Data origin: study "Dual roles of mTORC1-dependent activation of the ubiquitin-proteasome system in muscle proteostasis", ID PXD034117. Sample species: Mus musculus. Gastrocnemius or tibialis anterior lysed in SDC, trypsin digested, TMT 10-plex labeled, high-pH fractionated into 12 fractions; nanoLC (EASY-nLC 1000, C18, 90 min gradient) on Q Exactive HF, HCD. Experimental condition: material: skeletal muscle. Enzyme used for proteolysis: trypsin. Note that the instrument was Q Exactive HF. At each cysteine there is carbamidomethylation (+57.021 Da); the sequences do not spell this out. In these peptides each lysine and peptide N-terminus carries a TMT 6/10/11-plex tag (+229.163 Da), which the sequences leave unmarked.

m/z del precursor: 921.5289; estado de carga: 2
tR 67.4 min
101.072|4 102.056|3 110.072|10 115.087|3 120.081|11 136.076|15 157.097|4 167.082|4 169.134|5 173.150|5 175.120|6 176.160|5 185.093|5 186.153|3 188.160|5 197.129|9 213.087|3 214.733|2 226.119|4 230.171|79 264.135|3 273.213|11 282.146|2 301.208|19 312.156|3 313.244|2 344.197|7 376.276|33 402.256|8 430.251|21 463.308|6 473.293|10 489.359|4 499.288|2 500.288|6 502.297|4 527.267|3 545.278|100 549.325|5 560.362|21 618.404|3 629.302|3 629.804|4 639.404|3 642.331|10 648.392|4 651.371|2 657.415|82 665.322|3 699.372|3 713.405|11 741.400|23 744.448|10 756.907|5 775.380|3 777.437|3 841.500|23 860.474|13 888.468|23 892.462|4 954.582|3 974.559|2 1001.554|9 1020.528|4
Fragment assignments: 376.276 [y1 +K], 463.308 [y2 +S], 560.362 [y3 +P], 657.415 [y4 +P], 744.448 [y5 +S], 841.500 [y6 +P], 954.582 [y7 +L], 301.208 [b1 +A], 430.251 [b2 +E], 545.278 [b3 +D], 642.331 [b4 +P], 741.400 [b5 +V], 888.468 [b6 +F], 1001.554 [b7 +L], 639.404 [y4-H2O], 527.267 [b3-H2O], 273.213 [a1], 402.256 [a2], 713.405 [a5], 860.474 [a6], 157.097 [internal PS-CO], 167.082 [internal PS-H2O], 169.134 [internal PV-CO], 185.093 [internal PS], 197.129 [internal PV], 213.087 [internal DP], 264.135 [internal PSP-H2O], 282.146 [internal PSP], 312.156 [internal DPV], 344.197 [internal PVF], 102.056 [imm E], 120.081 [imm F], 230.171 [intact tag]
Best candidate: AEDPVFLPSPPSK (confidence 99%)
Modified residues: only the fixed ones
Explained intensity: 80%
From protein: Titin (Ttn, A2ASS6)
Protein positions: 27866-27878
Neutral mass: 1841.043 Da